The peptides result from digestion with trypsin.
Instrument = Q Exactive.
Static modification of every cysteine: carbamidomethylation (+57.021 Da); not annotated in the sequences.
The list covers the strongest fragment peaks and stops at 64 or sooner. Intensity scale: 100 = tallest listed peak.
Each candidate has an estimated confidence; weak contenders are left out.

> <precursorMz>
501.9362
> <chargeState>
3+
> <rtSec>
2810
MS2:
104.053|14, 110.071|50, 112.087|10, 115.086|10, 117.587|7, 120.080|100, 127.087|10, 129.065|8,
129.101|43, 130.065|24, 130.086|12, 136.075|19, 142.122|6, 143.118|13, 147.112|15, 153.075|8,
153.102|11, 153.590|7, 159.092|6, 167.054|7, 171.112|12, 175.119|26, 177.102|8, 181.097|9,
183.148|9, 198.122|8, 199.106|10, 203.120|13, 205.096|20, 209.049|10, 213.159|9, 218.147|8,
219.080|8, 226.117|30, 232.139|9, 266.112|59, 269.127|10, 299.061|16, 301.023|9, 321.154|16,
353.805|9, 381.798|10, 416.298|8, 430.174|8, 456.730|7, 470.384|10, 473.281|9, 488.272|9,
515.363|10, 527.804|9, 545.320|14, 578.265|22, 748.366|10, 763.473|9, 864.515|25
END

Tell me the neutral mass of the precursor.
From (m/z − 1.00728) × 3 we get 1502.787 Da.

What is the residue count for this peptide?
The peptide has 13 residues.

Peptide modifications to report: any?
Nope.

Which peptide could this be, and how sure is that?
EGPMPQTTFVLRK (very high)

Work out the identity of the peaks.
104.053: imm M | 112.087: imm R-NH3 | 120.080: imm F | 129.101: y1-H2O | 130.086: y1-NH3 | 147.112: y1 | 266.112: b3-H2O | 416.298: y3 | 488.272: y8-NH3(2+) | 515.363: y4 | 545.320: y9(2+) | 763.473: y6 | 864.515: y7